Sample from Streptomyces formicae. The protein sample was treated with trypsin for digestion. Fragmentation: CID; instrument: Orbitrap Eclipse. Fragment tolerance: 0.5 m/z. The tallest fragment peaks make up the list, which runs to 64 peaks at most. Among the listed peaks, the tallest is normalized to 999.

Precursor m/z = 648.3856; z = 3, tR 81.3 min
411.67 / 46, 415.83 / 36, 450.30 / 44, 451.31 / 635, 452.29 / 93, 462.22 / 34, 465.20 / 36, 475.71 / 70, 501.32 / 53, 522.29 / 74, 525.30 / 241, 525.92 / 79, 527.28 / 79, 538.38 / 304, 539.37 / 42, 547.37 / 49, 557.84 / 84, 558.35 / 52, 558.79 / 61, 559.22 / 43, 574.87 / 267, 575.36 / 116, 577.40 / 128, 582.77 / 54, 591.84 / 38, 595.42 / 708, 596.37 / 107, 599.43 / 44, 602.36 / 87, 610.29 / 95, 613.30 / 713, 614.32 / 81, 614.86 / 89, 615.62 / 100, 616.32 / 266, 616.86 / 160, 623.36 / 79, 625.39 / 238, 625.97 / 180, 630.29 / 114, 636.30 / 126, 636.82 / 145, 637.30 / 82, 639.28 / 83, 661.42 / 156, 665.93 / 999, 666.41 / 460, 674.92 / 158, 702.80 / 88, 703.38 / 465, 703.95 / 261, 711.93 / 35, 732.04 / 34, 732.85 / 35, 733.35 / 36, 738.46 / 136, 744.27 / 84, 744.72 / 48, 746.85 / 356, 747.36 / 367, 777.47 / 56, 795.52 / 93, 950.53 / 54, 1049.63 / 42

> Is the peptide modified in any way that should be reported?
Yes, as follows: a TMTpro tag on the N-terminus and a TMTpro tag on K13.

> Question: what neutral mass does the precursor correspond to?
1942.135 Da; that is (m/z − 1.00728) times 3.

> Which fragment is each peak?
451.31 = y1 +K[+304.2071]; 538.38 = y2 +S; 595.42 = y3 +G; 795.52 = y5 +TV; 950.53 = b6; 1049.63 = b7 +V; 525.30 = b7++; 574.87 = b8++ +V; 625.39 = b9++ +T; 674.92 = b10++ +V; 703.38 = b11++ +G; 747.36 = b12++ +S; 577.40 = y3-H2O; 777.47 = y5-H2O; 501.32 = b2-H2O; 616.32 = b9-H2O++; 665.93 = b10-H2O++; 452.29 = y1 M+1; 539.37 = y2 M+1; 596.37 = y3 M+1

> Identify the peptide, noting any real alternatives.
#1 [+304.2071]-DVVGFQVVTVGSK[+304.2071] [0.99]